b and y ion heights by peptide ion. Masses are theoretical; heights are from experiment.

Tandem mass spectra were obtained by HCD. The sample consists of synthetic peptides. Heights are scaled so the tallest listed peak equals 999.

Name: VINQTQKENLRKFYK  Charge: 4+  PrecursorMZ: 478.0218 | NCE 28
147.1128|30 y1
213.1598|80 b2
310.1761|10 y2
484.7874|10 y7^2
485.6087|10 y11^3
528.2949|40 y12^3
566.3091|999 y13^3
604.0038|579 y14^3
613.3562|30 y9^2
677.3855|30 y10^2
727.9094|130 y11^2
791.9387|40 y12^2
848.9601|30 y13^2

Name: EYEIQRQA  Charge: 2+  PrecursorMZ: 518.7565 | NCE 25
218.1135|50 y2
293.1132|200 b2
308.1823|90 y5^2
372.7036|30 y6^2
374.2146|450 y3
422.1558|180 b3
454.2352|40 y7^2
474.2327|40 b7^2
502.2732|999 y4
535.2399|20 b4
615.3573|609 y5
744.3999|679 y6
819.3995|50 b6
907.4632|30 y7
947.4581|20 b7

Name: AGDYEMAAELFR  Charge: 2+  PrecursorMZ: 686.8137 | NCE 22
129.0659|30 b2
175.1190|140 y1
244.0928|300 b3
322.1874|230 y2
407.1561|190 b4
435.2714|200 y3
536.1987|450 b5
564.3140|350 y4
565.2710|90 y9^2
622.7844|40 y10^2
635.3511|649 y5
651.2952|30 y11^2
667.2392|310 b6
706.3882|889 y6
738.2763|260 b7
809.3134|150 b8
837.4287|999 y7
938.3560|100 b9
966.4713|629 y8
1051.4401|90 b10
1129.5347|140 y9
1198.5085|40 b11
1244.5616|30 y10
1301.5830|10 y11

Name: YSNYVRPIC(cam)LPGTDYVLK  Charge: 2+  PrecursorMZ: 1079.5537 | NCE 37
147.1128|759 y1
251.1026|220 b2
260.1969|949 y2
359.2653|200 y3
365.1456|280 b3
522.3286|180 y4
528.2089|160 b4
577.2766|160 b9^2
627.2773|50 b5
633.8186|70 b10^2
637.3555|50 y5
783.3784|470 b6
892.4775|190 y8
993.5153|180 b8
1153.5459|300 b9
1266.6300|999 b10
1375.7290|40 y12
1420.7042|60 b12
1636.7788|899 b14
1799.8422|70 b15